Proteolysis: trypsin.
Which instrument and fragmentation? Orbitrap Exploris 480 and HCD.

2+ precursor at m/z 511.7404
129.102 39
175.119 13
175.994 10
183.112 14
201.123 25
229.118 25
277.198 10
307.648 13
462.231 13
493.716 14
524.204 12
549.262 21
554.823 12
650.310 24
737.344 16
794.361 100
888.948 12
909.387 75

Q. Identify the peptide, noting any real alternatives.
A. IDGSTSSAER
How sure: very high

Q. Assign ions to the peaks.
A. y1 175.119; a2 201.123; b2 229.118; y4 462.231; y5 549.262; y6 650.310; y7 737.344; y8 794.361; y9 909.387